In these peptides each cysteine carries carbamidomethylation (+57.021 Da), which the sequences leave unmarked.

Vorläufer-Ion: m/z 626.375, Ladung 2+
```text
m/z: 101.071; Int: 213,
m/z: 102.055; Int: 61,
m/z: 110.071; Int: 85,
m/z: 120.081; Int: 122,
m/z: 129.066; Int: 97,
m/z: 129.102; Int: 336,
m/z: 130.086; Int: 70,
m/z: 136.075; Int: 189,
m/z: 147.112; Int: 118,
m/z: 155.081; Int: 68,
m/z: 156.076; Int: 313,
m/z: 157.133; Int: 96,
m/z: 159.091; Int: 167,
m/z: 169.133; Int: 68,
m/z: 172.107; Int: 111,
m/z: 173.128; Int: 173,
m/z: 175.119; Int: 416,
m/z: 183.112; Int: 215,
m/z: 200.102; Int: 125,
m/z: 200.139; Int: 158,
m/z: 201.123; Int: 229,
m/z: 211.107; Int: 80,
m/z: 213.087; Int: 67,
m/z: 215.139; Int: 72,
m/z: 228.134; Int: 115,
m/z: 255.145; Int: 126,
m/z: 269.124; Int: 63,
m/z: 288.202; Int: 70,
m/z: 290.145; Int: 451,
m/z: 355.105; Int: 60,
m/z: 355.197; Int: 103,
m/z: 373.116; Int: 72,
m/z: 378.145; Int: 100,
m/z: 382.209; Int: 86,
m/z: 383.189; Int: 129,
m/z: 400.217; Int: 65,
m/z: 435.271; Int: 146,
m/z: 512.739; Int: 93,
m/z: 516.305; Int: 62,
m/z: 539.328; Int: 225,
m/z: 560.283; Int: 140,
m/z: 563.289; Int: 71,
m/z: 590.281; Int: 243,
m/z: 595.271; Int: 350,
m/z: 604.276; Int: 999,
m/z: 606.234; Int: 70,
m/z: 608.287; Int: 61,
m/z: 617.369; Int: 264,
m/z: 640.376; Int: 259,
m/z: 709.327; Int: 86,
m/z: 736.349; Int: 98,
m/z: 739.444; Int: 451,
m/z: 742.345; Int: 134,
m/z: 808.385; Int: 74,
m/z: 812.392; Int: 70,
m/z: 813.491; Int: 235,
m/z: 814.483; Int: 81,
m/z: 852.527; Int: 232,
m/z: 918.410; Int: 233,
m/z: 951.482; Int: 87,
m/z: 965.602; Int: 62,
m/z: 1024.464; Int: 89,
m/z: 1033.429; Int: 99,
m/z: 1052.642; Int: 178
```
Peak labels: 175.119 = y1, 539.328 = y5, 640.376 = y6, 739.444 = y7, 852.527 = y8, 1052.642 = y10, 200.102 = b2, 400.217 = b4, 269.124 = b3-H2O, 382.209 = b4-H2O, 383.189 = b4-NH3, 101.071 = a1, 172.107 = a2, 617.369 = prec-H2O²⁺
Call: QASLIVTPAPVR
Estimated confidence: 0.99
PTMs: none
Elemental formula: C56H98N16O16
Monoisotopic mass: 1250.7347 Da
Cleavages seen: 6 of 11
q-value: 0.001
Order taken from the database: Q1-A2, S3-L4, P8-V11

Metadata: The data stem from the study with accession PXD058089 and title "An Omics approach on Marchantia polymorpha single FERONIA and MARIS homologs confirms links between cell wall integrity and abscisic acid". The sample was sourced from Marchantia polymorpha. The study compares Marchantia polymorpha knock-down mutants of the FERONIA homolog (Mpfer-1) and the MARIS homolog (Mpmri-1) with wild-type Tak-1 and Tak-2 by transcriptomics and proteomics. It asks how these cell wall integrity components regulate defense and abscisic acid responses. The sample: run type: fraction series; material: thallus with rhizoids; pooled conditions: Tak-1, Tak-2, Mpfer-1, Mpmri-1; extract: strong cation exchange fractionation; fraction: SCX fraction 5. Proteins were cut into peptides with trypsin. The spectra come from Q Exactive Plus, and fragmentation was by HCD.